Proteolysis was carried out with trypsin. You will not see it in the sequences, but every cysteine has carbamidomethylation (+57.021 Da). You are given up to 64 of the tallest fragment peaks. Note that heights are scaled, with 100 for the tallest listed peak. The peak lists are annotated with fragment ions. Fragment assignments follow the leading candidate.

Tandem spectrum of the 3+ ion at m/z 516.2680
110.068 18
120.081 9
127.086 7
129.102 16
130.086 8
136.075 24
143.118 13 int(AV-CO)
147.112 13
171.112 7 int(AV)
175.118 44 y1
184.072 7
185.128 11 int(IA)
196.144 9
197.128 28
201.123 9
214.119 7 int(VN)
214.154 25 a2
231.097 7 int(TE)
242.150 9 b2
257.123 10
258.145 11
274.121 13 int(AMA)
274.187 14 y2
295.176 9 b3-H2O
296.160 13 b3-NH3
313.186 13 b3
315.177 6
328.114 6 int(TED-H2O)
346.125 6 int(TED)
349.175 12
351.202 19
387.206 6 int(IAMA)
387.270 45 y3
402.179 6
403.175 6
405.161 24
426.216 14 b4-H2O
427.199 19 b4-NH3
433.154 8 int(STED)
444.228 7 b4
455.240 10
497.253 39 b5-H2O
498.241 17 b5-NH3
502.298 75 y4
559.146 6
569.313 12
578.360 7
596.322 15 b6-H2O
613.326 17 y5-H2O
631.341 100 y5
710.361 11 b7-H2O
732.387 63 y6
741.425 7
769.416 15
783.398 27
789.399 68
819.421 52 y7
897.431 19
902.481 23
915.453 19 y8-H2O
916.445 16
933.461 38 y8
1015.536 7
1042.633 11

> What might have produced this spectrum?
{"QIAMAVNSTEDLVR": "99%"}

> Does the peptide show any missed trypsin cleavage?
It has none.

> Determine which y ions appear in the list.
y1, y2, y3, y4, y5, y6, y7 and y8.